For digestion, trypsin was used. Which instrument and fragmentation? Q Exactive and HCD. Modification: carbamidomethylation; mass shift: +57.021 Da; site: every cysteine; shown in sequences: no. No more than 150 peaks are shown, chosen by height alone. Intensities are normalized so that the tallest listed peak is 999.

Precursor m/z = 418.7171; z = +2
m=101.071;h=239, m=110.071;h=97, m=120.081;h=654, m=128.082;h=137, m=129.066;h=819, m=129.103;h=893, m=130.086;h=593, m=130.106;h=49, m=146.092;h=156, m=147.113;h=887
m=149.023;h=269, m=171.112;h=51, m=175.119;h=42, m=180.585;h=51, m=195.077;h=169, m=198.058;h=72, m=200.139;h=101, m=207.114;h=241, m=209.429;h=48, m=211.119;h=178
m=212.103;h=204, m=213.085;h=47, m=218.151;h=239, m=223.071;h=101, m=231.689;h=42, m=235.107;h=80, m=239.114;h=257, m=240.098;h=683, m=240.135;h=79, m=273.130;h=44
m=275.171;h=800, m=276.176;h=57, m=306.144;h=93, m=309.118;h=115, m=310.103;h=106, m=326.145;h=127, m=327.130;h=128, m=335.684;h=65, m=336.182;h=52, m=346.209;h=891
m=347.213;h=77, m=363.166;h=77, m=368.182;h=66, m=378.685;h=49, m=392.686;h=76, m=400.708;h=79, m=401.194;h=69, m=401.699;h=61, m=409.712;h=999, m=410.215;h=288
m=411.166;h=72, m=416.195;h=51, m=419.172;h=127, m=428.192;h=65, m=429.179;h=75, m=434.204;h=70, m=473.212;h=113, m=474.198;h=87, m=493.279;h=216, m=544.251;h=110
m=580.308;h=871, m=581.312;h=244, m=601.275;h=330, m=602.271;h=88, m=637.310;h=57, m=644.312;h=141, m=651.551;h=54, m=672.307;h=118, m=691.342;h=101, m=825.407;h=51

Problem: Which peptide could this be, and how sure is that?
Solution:
1) QQSFAGAK (99%)

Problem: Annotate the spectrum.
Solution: 409.712 = parent-H2O^2+; 129.103 = y1-H2O; 346.209 = y4; 147.113 = y1; 580.308 = y6; 129.066 = internal-AG; 275.171 = y3; 240.098 = b2-NH3; 120.081 = imm(F); 130.086 = y1-NH3; 601.275 = b6-H2O; 410.215 = parent-H2O^2+ iso1; 239.114 = b2-H2O; 581.312 = y6 iso1; 207.114 = internal-SF-CO; 218.151 = y2; 101.071 = a1; 493.279 = y5; 327.130 = b3-NH3; 326.145 = b3-H2O; 672.307 = b7-H2O; 473.212 = b4-H2O; 544.251 = b5-H2O; 691.342 = y7-NH3; 200.139 = y2-H2O; 306.144 = internal-SFA; 474.198 = b4-NH3; 235.107 = internal-SF; 347.213 = y4 iso1; 363.166 = internal-QSF; 434.204 = internal-QSFA; 276.176 = y3 iso1; 130.106 = y1-H2O iso1

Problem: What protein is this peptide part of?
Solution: Plasma protease C1 inhibitor isoform X1 (LOC106609962, A0ABM3F5N5), residues 44 to 51 (other genes whose proteins hold it: 1).